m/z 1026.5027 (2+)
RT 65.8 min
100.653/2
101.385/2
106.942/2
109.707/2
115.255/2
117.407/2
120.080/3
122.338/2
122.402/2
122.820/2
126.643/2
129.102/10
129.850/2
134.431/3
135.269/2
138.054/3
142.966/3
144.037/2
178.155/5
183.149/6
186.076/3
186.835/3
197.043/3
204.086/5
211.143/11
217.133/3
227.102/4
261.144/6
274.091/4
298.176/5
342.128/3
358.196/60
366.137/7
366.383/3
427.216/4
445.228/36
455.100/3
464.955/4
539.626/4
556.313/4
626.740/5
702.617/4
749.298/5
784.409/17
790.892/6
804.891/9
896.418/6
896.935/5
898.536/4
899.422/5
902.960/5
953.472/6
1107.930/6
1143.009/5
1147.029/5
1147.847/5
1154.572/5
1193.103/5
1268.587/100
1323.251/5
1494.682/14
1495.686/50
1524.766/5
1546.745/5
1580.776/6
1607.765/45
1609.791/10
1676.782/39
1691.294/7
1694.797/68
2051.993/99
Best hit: FPSSSFSRSGLDPEISPLE (0.90)
Mods: none
Molecular formula: C91H138N22O32
Precursor error: +3.0 ppm
Explained intensity: 67%
Bonds covered: 6 of 18
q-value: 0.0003
Source protein: Interleukin-2 receptor subunit beta (IL2RB, A0A3Q1MTM3)
Location: 372-390
Species: Bos taurus
Residues whose order the peaks leave open: F1-R8, S9-D12, P13-E14, L18-E19
Assignments:
1268.587  b12
2051.993  precursor
1694.797  b16
358.196  y3
1607.765  b15
1676.782  b16-H2O
445.228  y4
784.409  y7
1494.682  b14
211.143  int(PL)
183.149  int(PL-CO)
896.418  b8
261.144  y2
298.176  int(ISP)
227.102  int(PE)
427.216  y4-H2O
217.133  a2
342.128  int(DPE)
120.080  immonium F

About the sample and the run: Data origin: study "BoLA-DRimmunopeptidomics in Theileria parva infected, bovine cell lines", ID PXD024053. Sample species: Bos taurus. There was no protease digestion in this experiment.